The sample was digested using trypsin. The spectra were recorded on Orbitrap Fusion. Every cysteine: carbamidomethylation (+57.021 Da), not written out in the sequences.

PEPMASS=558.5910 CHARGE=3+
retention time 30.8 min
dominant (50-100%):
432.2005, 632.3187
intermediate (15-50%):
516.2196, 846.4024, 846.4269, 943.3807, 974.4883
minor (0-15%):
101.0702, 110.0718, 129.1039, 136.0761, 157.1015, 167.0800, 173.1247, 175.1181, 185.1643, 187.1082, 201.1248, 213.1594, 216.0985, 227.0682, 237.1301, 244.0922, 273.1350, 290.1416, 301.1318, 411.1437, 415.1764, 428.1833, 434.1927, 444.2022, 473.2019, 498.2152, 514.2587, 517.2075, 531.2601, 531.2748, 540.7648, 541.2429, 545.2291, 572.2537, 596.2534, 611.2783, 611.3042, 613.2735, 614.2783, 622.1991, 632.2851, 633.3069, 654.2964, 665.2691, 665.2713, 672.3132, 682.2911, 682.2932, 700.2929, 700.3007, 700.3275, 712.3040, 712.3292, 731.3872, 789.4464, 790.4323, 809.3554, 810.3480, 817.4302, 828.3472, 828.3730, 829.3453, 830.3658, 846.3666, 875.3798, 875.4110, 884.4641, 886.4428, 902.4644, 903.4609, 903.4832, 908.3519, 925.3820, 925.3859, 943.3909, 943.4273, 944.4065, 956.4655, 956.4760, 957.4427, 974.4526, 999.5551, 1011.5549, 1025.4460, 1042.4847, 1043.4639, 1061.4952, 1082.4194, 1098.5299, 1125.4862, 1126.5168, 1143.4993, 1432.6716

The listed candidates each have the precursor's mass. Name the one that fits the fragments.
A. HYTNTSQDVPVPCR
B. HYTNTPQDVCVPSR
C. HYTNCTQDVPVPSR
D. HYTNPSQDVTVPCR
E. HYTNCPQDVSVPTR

Result: D, HYTNPSQDVTVPCR. Count the b and y ions that match: 7 for A, 3 for B, 3 for C, 17 for D and 3 for E.

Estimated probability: 0.99
Matched peaks:
101.0702,imm(Q)
110.0718,imm(H)
136.0761,imm(Y)
175.1181,y1
201.1248,internal VT
216.0985,internal TN
244.0922,internal QD
273.1350,a2
301.1318,b2
415.1764,y3-NH3
432.2005,y3
498.2152,b4-H2O
516.2196,b4
531.2601,y9 2+
531.2748,y4
572.2537,b10 2+
596.2534,b5-NH3
613.2735,b5
632.3187,y5
672.3132,a6
682.2932,b6-H2O
700.3007,b6
731.3872,y6
810.3480,b7-H2O
828.3730,b7
846.4024,y7
925.3820,b8-H2O
943.3909,b8
956.4655,y8-H2O
957.4427,y8-NH3
974.4883,y8
1025.4460,b9-NH3
1061.4952,y9
1125.4862,b10-H2O
1143.4993,b10